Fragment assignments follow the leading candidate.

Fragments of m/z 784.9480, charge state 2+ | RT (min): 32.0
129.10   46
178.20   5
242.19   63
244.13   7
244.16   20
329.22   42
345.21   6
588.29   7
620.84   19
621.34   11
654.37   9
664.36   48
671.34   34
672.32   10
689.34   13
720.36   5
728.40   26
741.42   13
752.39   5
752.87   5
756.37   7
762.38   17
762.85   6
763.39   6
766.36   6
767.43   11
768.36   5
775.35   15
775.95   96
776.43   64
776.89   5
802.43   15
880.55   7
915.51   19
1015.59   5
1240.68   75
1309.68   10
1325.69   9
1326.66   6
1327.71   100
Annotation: 1327.71 (y12); 1240.68 (y11); 776.43 (prec-NH3^2+); 242.19 (b2); 664.36 (y12^2+); 129.10 (y1-H2O); 329.22 (b3); 671.34 (y6-H2O); 728.40 (y13^2+); 244.16 (y2); 620.84 (y11^2+); 915.51 (y8); 802.43 (y7); 689.34 (y6); 672.32 (y6-NH3); 654.37 (b6); 880.55 (b8); 588.29 (y5); 345.21 (y3)
Proposed sequence: IKSPEVLITNETPK [very strong, 99%]
Formula: C70H121N17O23
Monoisotopic mass: 1567.8821 Da
Precursor error: -0.4 ppm
Explained intensity: 71%
Measured neutral mass: 1567.881 Da
Residues the ladder does not order: P4-V6, N10-E11, P13-K14

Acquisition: Recorded for this sample: run type: standard. The peptide ions were fragmented by HCD. These are synthetic peptides, not a digest.